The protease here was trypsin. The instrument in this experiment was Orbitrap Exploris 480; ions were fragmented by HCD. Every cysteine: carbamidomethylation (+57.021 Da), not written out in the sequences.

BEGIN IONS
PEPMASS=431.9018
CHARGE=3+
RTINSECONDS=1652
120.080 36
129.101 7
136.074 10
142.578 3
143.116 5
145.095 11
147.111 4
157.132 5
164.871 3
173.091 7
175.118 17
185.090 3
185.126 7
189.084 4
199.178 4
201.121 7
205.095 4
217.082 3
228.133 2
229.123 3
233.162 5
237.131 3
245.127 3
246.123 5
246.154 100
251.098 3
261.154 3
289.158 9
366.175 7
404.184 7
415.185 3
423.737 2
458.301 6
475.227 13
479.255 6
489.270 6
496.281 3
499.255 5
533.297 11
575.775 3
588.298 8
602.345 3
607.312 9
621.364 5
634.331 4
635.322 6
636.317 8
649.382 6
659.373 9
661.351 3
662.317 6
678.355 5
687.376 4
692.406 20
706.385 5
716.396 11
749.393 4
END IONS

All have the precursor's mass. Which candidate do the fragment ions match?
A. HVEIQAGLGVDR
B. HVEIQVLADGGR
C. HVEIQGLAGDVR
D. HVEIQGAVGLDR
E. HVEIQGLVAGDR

B, namely HVEIQVLADGGR. A count of matched b and y ions gives 7 for A, 10 for B, 6 for C, 6 for D and 6 for E.

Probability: 99%
Peak identities: 175.118 = y1 | 289.158 = y3 | 404.184 = y4 | 475.227 = y5 | 588.298 = y6 | 687.376 = y7 | 237.131 = b2 | 366.175 = b3 | 479.255 = b4 | 607.312 = b5 | 706.385 = b6